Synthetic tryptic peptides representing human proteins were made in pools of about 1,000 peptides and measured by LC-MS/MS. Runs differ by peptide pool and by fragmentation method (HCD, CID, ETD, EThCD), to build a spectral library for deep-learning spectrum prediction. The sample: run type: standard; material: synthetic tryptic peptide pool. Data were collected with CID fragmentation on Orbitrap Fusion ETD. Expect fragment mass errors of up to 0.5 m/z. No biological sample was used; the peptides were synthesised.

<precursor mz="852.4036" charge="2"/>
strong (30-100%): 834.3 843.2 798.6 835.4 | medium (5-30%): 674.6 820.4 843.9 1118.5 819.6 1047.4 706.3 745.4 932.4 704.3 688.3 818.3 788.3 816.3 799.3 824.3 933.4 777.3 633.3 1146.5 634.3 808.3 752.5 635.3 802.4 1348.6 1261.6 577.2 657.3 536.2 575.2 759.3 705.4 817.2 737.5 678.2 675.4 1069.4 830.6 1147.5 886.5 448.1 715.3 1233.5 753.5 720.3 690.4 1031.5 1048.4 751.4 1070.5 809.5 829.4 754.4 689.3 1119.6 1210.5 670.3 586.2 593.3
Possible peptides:
1. LSQEQSVNQLEEDGK (prob. 0.90)
PTMs: none | Formula: C69H114N20O30 | Theoretical neutral mass: 1702.8010 Da | Share of listed intensity explained: 24% | Bonds covered: 9 of 14 | Cleavage: one end was not made by the enzyme | Residues whose order the peaks leave open: L1-S2, E4-Q5, E12-K15
Peak assignments: 448.1 -> y4, 577.2 -> y5, 586.2 -> b5, 688.3 -> y12^2+, 690.4 -> y6, 752.5 -> y13^2+, 818.3 -> y7, 843.2 -> p-H2O^2+, 886.5 -> b8, 932.4 -> y8, 933.4 -> y8 isotope, 1031.5 -> y9, 1118.5 -> y10, 1119.6 -> y10 isotope